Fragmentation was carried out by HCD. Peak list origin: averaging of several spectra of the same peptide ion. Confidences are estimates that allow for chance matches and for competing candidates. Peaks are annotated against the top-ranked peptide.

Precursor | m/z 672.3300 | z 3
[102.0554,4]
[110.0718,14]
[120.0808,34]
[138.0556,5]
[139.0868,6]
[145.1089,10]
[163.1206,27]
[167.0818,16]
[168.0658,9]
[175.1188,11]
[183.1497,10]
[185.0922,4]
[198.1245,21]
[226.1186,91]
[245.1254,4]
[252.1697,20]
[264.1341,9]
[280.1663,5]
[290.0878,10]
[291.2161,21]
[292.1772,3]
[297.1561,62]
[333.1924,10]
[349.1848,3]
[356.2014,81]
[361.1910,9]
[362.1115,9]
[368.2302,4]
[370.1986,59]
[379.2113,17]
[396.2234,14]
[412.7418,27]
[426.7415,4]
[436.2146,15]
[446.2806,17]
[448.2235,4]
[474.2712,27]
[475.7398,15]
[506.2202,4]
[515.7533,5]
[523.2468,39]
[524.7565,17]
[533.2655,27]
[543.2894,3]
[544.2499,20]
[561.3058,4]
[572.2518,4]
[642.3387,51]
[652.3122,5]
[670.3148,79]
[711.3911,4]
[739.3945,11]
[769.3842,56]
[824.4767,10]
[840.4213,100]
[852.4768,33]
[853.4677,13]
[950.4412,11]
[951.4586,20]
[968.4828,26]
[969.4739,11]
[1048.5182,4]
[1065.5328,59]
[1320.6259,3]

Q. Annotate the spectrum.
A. 175.12 is y1+ +R, 349.18 is y3+ +SS, 436.21 is y4+ +S, 523.25 is y5+ +S, 670.31 is y6+ +F, 769.38 is y7+ +V, 840.42 is y8+ +A, 968.48 is y9+ +Q, 1065.53 is y10+ +P, 533.27 is y10++, 292.18 is b1+ +[+144.1021]-F, 379.21 is b2+ +S, 950.44 is b7+, 245.13 is y2-NH3+, 506.22 is y5-NH3+, 951.46 is y9-NH3+, 475.74 is y9-H2O++, 524.76 is y10-NH3++, 642.34 is b5-H3PO4+, 739.39 is b6-H3PO4+, 852.48 is b7-H3PO4+, 167.08 is int SP-H2O, 185.09 is int SP, 198.12 is int PQ-CO, 226.12 is int PQ, 297.16 is int PQA, 362.11 is int PPS[+79.9663], 396.22 is int PQAV, 543.29 is int PQAVF, 572.25 is int PPS[+79.9663]PL, 120.08 is immonium F, 145.11 is whole tag, 853.47 is b7-H3PO4+ M+1, 969.47 is y9+ M+1

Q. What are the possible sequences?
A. [+144.1021]-FSPPS[+79.9663]PLPQAVFSSSSR [confident, 98%]

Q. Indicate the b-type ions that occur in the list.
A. b1, b2 and b7.

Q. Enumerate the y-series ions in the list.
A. y1, y3, y4, y5, y6, y7, y8, y9 and y10.

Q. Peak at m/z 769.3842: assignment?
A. The m/z 769.3842 peak is y7+, meaning the last 7 residues (VFSSSSR), charge 1+.